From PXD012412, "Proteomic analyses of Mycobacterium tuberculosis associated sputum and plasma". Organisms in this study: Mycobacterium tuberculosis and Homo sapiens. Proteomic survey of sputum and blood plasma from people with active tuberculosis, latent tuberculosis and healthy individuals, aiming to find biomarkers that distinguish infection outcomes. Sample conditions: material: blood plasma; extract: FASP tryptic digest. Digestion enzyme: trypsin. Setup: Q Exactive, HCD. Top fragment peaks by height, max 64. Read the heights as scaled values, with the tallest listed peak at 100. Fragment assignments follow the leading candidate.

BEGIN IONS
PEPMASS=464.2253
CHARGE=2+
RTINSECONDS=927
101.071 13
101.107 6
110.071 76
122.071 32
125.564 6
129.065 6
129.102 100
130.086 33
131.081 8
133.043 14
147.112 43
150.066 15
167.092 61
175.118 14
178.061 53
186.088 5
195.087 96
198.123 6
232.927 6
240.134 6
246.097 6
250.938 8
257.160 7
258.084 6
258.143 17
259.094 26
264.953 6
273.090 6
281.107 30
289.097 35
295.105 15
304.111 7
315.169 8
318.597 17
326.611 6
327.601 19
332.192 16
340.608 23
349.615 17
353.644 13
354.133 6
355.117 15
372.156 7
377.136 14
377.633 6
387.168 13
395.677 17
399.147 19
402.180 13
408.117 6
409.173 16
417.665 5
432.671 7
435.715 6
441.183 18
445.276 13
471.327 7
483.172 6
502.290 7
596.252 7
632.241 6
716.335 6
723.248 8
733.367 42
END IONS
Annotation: 101.071 = Imm-Q, 101.107 = Imm-K, 110.071 = Imm-H, 129.102 = y1-H2O, 130.086 = y1-NH3, 133.043 = Imm-C(cam), 147.112 = y1, 167.092 = a2, 195.087 = b2, 257.160 = y2-H2O, 258.143 = y2-NH3, 315.169 = y3-NH3, 332.192 = y3, 355.117 = b3, 402.180 = internal-C(cam)QL, 435.715 = y7^2+, 445.276 = y4, 483.172 = b4, 716.335 = y6-NH3, 733.367 = y6
Top hit: GHC(cam)QLGQK (0.99)
Mods: carbamidomethylation on C3
Molecular formula: C37H62N14O12S
Calculated mass: 926.4392 Da
Error: -3.4 ppm
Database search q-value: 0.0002
From protein: Complement component C6 (C6, P13671)
Residues: 771-778
Neutral mass: 926.436 Da
Order not fixed by the main ion series: G6-Q7